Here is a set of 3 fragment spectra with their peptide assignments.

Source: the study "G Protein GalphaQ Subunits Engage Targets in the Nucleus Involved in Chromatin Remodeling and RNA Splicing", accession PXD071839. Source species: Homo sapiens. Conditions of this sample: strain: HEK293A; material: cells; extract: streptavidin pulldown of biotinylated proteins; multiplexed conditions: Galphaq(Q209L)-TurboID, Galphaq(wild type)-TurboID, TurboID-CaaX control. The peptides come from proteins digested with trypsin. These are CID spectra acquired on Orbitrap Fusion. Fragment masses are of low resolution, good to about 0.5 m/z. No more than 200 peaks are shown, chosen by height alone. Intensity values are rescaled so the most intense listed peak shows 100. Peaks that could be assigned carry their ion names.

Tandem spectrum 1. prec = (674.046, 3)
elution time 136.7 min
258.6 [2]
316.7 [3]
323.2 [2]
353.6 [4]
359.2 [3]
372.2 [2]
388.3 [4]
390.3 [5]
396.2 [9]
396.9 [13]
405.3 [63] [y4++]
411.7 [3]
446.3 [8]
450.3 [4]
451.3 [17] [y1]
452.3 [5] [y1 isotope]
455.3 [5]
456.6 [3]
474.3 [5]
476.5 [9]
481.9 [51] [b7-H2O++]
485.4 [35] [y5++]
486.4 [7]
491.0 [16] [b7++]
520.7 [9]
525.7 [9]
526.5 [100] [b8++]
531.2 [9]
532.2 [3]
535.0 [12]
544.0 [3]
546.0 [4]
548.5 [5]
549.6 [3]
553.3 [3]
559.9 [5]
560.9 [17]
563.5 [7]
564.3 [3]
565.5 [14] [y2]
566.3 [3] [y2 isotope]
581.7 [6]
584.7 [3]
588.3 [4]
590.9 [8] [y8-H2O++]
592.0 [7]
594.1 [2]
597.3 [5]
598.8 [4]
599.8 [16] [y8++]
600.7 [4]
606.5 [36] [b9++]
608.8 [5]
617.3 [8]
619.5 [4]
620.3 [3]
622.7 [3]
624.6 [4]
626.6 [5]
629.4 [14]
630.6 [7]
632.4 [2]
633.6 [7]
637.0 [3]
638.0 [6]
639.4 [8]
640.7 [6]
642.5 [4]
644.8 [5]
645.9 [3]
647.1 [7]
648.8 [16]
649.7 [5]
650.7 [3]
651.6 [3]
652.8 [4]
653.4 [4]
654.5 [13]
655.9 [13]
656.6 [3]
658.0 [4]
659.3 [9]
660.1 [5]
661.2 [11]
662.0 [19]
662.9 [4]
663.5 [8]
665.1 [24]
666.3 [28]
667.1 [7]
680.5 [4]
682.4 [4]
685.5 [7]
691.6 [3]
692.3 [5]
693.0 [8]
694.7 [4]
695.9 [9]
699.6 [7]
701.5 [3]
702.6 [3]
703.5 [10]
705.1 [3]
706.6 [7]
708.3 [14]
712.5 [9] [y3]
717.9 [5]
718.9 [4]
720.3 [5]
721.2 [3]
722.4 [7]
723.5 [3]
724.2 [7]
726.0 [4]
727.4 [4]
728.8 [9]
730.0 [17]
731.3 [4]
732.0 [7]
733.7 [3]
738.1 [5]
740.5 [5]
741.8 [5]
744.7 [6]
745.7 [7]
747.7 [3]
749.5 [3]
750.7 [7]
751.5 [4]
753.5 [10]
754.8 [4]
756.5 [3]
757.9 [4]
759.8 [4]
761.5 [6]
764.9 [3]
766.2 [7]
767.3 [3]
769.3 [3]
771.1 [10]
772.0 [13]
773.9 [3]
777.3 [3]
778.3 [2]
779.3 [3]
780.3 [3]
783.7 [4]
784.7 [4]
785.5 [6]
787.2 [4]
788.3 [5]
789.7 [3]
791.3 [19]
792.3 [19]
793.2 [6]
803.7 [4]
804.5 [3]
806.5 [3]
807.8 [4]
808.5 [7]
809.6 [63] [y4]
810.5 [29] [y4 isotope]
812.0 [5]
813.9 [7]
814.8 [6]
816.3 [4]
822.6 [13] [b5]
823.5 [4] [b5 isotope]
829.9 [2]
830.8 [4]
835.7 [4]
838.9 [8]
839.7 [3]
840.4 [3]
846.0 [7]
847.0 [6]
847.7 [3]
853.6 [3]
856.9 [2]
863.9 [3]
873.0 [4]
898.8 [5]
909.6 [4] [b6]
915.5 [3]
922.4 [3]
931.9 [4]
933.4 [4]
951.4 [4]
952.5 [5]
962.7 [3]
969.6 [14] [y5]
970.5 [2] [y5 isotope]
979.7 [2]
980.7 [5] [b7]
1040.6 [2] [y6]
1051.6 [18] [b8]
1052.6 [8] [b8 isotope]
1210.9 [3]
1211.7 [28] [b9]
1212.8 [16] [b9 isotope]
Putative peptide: (tmtpro)-GFTLVSAAC(cam)PFNK(tmtpro) (prob. 99%)

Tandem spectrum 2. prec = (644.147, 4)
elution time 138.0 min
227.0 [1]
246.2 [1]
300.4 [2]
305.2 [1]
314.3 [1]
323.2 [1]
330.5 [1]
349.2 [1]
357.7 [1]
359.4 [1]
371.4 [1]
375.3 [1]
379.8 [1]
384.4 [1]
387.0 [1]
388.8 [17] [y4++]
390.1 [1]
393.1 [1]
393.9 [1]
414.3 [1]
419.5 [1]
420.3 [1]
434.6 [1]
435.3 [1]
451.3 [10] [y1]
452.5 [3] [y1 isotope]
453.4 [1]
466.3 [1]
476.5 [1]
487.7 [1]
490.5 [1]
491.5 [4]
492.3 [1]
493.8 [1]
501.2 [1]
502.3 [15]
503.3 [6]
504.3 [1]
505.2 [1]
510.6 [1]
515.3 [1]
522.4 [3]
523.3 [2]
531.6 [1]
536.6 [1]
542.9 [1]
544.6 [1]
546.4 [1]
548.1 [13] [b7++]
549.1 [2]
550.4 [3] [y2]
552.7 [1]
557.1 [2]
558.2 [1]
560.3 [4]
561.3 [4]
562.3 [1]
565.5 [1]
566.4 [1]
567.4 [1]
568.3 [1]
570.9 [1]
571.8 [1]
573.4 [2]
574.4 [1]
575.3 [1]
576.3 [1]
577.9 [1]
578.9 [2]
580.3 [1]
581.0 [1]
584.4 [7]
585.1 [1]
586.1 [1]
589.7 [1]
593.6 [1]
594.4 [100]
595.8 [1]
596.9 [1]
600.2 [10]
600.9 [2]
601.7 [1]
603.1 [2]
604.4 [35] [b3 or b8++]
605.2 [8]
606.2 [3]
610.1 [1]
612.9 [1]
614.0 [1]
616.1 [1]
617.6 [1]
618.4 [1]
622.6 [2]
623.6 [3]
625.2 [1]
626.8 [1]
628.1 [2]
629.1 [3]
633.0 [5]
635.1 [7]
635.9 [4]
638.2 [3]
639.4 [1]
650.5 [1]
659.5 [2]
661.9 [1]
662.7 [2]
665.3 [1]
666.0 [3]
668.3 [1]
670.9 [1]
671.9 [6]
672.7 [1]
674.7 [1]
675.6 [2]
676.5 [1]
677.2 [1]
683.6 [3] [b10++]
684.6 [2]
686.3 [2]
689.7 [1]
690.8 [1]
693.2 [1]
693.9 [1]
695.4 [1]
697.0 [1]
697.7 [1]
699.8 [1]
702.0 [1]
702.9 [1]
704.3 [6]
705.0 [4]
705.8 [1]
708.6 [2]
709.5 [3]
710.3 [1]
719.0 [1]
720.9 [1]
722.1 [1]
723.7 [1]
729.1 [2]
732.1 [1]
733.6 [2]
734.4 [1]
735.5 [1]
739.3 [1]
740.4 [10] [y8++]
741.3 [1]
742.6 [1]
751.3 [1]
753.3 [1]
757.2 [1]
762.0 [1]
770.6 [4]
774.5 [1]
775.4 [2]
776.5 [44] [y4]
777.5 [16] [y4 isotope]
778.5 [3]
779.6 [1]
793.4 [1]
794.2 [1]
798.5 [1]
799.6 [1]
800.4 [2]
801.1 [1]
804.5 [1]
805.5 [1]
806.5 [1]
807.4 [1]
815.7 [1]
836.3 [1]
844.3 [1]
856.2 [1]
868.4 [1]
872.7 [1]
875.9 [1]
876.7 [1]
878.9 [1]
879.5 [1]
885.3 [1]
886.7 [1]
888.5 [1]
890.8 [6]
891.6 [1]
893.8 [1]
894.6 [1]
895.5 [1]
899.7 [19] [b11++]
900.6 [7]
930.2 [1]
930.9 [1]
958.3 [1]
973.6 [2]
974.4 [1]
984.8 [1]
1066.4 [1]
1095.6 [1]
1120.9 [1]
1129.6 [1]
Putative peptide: (tmtpro)-GIETYLIIASK(tmtpro)PEVK(tmtpro) (prob. 98%)

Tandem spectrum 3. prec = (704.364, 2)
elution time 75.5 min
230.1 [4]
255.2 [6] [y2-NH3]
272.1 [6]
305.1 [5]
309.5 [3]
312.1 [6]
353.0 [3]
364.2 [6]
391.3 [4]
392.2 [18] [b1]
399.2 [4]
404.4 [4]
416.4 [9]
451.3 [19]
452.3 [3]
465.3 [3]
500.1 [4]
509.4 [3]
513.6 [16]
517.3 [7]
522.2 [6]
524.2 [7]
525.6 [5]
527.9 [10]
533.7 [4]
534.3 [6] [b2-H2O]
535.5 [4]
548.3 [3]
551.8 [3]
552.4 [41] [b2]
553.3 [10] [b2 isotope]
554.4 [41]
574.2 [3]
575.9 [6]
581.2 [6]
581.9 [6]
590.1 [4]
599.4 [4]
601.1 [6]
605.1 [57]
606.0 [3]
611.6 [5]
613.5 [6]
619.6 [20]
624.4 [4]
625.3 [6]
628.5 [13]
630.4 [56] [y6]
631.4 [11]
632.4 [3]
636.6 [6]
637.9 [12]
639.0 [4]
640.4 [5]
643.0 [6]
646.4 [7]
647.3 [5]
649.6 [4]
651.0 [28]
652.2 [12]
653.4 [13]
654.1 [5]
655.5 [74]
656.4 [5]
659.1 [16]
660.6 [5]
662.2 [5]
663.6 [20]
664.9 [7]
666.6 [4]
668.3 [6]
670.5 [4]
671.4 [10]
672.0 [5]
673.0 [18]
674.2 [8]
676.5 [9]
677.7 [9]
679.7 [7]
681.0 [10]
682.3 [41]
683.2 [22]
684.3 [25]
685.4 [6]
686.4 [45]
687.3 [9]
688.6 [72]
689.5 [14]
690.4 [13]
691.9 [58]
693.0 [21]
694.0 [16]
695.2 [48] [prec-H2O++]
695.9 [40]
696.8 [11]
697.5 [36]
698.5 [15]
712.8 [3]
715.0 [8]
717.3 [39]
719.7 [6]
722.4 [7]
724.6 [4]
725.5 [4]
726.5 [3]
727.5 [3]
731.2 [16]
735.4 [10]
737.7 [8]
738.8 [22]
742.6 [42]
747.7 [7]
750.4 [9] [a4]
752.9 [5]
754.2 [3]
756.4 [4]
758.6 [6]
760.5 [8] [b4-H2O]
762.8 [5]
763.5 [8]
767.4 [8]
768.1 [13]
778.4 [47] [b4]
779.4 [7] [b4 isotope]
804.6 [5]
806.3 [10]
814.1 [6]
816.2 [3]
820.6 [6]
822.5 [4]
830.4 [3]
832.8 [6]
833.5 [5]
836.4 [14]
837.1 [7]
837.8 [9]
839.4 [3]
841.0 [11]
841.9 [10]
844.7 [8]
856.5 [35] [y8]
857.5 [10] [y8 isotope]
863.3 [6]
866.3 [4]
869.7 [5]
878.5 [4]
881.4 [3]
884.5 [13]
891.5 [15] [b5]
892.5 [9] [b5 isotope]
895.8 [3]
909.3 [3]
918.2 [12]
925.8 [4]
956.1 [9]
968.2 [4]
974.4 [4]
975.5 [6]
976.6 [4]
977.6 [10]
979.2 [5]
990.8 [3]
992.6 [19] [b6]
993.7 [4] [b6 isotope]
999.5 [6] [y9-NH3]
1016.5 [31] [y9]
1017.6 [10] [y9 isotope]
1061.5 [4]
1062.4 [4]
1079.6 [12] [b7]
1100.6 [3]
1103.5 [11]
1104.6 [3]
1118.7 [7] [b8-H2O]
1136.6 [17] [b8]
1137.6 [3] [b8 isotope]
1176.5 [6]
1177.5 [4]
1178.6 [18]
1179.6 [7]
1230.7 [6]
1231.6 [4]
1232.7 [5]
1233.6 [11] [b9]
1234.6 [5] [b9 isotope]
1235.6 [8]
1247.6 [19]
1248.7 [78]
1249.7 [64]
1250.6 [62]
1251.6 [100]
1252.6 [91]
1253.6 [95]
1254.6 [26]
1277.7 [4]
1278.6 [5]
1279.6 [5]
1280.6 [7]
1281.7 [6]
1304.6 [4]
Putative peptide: (tmtpro)-SC(cam)PELTSGPR (prob. 99%)